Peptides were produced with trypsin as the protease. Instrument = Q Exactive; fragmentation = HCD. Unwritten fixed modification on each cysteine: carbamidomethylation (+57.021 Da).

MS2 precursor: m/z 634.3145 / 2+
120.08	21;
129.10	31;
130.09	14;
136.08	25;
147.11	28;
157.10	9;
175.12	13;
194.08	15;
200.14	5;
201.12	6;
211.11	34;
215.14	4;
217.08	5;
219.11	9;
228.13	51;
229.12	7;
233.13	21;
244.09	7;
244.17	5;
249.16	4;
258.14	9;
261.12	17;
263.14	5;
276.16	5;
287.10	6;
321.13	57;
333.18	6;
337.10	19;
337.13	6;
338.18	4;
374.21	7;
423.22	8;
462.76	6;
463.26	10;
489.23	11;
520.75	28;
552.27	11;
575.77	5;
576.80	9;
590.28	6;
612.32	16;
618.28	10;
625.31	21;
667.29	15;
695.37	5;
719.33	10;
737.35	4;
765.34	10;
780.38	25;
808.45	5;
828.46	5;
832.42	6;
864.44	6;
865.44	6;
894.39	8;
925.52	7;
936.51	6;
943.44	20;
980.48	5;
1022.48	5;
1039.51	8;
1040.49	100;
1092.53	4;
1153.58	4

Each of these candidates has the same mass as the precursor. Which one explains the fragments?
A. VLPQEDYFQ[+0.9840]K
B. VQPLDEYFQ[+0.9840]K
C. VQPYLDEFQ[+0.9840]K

C

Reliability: confident
What each peak is: y1 = 147.11, y2 = 276.16, y3 = 423.22, y4 = 552.27, y5 = 667.29, y6 = 780.38, y7 = 943.44, y8 = 1040.49, y8++ = 520.75, b2 = 228.13, y1-H2O = 129.10, y1-NH3 = 130.09, y2-H2O = 258.14, y8-H2O = 1022.48, y9-H2O++ = 575.77, b2-NH3 = 211.11, a2 = 200.14, prec-H2O++ = 625.31, int LD-CO = 201.12, int LD = 229.12, int PY-CO = 233.13, int PY = 261.12, int PYL = 374.21, int PYLD = 489.23, int PYLDE = 618.28, int PYLDEF = 765.34, Imm-F = 120.08, Imm-Y = 136.08